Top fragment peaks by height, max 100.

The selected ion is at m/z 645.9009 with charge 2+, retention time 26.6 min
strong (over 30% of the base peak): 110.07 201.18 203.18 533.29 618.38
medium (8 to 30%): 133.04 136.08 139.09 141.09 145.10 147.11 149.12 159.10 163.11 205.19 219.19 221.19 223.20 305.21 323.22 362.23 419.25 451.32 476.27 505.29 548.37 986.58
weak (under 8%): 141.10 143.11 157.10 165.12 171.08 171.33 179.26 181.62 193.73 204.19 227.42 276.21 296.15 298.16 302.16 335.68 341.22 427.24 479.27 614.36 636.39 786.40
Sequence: (+304.21)-GGGGLPPK(+304.21)
ID confidence: 95%
Other contenders: -
Modified residues: an iTRAQ 8-plex tag on the N-terminus and an iTRAQ 8-plex tag on K8
Chemical formula: C44[13C]14H99N15[15N]2O15
Explained intensity: 28%
Backbone bonds with an ion: 6 of 7
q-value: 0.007
Protein match: RNA helicase (DDX17, A0A452FIP5)
Residues: 101-108
Measured neutral mass: 1289.787 Da
Residues whose order the peaks leave open: L5-P6
Fragment ions:
* 305.21 = cleaved tag
* 362.23 = b1
* 419.25 = b2
* 451.32 = y1
* 476.27 = b3
* 533.29 = b4
* 548.37 = y2

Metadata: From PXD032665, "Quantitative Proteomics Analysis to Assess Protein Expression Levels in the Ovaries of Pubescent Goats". organism=Capra hircus. Recorded for this sample: strain: Anhui white goat; material: ovary; itraq mix: prepubertal and pubertal ovaries. Proteolysis was carried out with trypsin. Instrument of acquisition: Q Exactive HF.